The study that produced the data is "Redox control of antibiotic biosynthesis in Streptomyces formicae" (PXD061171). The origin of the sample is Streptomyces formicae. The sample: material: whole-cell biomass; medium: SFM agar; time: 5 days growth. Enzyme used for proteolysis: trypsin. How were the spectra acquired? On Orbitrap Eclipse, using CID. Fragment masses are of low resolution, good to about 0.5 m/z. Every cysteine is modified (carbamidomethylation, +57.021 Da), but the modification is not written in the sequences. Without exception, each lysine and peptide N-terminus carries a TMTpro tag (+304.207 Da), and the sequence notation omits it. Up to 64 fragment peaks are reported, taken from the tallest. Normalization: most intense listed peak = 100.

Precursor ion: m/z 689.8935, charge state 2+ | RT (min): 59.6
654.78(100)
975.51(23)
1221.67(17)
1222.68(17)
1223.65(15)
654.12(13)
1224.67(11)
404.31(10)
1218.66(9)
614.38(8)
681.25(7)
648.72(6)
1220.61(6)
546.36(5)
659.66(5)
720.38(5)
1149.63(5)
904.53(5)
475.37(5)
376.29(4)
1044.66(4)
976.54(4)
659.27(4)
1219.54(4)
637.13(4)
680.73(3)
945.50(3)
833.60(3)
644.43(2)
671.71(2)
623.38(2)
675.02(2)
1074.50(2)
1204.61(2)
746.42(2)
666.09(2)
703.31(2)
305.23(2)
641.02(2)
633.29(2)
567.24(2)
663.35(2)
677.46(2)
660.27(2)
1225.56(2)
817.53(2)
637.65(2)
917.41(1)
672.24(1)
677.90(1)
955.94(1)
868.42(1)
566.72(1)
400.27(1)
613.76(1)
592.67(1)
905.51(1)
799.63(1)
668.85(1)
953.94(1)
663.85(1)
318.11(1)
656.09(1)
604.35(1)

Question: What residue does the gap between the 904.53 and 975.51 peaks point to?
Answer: The gap is 70.98, which matches alanine (A), residue mass 71.04.

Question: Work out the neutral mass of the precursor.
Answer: The m/z less the proton mass (1.00728), all multiplied by 2, is 1377.772 Da.

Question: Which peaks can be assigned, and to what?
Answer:
376.29  a1
404.31  b1
475.37  b2
546.36  b3
659.66  b4
720.38  y6
833.60  y7
904.53  y8
905.51  y8 iso1
945.50  b7
975.51  y9
976.54  y9 iso1
1044.66  b8

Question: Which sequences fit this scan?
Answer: VAAISAQVCR
Confidence in the match: 0.99

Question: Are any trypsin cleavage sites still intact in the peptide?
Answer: There are none.

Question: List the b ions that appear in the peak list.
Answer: b1, b2, b3, b4, b7 and b8.

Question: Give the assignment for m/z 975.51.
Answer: The peak at m/z 975.51 is y9: the last 9 residues (AAISAQVCR), charge 1+.

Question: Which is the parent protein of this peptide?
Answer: non-specific serine/threonine protein kinase (KY5_8007c, A0A291QNH2), residues 114 to 123.